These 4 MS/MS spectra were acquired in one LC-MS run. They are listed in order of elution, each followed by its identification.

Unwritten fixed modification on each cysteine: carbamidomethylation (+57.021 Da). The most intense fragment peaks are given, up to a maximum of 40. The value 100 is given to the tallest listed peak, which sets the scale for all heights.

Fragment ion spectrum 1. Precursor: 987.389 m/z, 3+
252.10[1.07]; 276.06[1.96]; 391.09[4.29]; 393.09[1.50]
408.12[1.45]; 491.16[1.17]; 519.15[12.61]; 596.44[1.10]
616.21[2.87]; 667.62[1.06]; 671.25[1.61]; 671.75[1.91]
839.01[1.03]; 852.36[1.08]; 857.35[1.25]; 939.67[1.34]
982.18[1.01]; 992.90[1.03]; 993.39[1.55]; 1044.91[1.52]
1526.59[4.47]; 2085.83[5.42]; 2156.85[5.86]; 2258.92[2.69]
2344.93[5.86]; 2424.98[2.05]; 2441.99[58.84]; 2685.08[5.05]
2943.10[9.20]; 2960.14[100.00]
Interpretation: DCDQPSTATNCAIANGGCDHECQNHK (prob. 90%)
Peak annotations: {"671.25": "y11²⁺", "1526.59": "y13", "992.90": "y17²⁺", "2085.83": "y18", "2156.85": "y19", "2344.93": "y21", "2441.99": "y22", "857.35": "y23³⁺", "2685.08": "y24", "276.06": "b2", "391.09": "b3", "519.15": "b4", "616.21": "b5", "2424.98": "y22-NH3", "491.16": "a4", "2960.14": "precursor", "671.75": "y11²⁺ iso1", "993.39": "y17²⁺ iso1"}

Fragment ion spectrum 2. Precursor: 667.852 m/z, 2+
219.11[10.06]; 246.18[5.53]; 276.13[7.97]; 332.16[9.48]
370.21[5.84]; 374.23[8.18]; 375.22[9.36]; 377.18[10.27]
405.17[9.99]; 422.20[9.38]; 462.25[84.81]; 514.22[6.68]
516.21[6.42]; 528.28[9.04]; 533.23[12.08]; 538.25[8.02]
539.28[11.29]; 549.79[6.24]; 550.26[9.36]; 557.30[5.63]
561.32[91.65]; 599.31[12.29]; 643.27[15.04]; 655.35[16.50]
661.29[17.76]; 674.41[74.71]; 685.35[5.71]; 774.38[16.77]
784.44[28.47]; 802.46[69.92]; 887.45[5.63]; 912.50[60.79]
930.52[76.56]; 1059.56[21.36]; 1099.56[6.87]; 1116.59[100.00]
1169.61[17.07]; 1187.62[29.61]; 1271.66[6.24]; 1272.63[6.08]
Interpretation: FAGEQQIVSEVK (prob. 99%)
Peak annotations: {"246.18": "y2", "375.22": "y3", "462.25": "y4", "561.32": "y5", "674.41": "y6", "802.46": "y7", "930.52": "y8", "1059.56": "y9", "1116.59": "y10", "1187.62": "y11", "219.11": "b2", "276.13": "b3", "405.17": "b4", "533.23": "b5", "661.29": "b6", "774.38": "b7", "1099.56": "y10-NH3", "549.79": "y10-H2O²⁺", "1169.61": "y11-H2O", "516.21": "b5-NH3", "377.18": "a4", "370.21": "int. QQI"}

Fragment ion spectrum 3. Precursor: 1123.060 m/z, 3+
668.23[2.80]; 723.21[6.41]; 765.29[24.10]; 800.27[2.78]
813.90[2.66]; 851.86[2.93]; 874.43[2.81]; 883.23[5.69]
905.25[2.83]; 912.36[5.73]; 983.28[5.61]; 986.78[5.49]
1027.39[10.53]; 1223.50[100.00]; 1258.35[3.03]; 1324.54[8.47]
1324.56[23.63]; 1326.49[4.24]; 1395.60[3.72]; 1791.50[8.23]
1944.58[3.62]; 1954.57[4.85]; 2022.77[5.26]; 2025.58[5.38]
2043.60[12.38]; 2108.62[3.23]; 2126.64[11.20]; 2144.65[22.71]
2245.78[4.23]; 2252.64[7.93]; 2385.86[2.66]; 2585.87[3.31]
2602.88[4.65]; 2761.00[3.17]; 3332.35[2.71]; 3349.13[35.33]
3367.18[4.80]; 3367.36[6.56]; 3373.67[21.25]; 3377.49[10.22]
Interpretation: NSDCMDCTCNSCCSGYATPVDFPDDCMK (prob. 90%)
Peak annotations: {"668.23": "y5", "765.29": "y6", "912.36": "y7", "1027.39": "y8", "1223.50": "y10", "1324.56": "y11", "1395.60": "y12", "851.86": "y15²⁺", "2022.77": "y17", "723.21": "b6", "883.23": "b7", "1258.35": "b10", "2043.60": "b17", "2144.65": "b18", "2602.88": "b22", "1791.50": "b15-H2O", "1954.57": "b16-H2O", "2025.58": "b17-H2O", "2126.64": "b18-H2O", "2585.87": "b22-NH3"}

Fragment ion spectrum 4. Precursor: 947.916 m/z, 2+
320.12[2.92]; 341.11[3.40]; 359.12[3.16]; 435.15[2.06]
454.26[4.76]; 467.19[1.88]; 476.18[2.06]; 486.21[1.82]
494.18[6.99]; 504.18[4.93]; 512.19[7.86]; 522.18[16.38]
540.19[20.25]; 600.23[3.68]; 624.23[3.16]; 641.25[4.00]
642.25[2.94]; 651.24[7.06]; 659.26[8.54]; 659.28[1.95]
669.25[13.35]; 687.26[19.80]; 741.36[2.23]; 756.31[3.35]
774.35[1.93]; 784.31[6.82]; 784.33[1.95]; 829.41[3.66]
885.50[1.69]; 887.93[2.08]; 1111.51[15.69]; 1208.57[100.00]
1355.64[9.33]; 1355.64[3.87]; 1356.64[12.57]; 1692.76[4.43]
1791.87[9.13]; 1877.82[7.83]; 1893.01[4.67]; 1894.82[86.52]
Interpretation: SDSSYFPPGEFFSHYK (prob. 90%)
Peak annotations: {"1111.51": "y9", "1208.57": "y10", "1355.64": "y11", "1692.76": "y14", "540.19": "b5", "687.26": "b6", "784.31": "b7", "359.12": "b4-H2O", "522.18": "b5-H2O", "669.25": "b6-H2O", "512.19": "a5", "659.26": "a6", "756.31": "a7", "1894.82": "precursor"}

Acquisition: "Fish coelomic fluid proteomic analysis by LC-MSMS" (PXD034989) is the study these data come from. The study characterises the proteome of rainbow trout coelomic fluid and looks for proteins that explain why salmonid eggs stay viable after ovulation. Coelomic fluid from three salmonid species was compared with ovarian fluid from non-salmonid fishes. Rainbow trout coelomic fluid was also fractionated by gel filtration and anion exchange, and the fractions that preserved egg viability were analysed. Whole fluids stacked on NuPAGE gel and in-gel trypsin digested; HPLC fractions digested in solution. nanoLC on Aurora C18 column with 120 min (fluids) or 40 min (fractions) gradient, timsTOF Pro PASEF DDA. The digest was prepared with trypsin. Acquisition instrument: timsTOF Pro.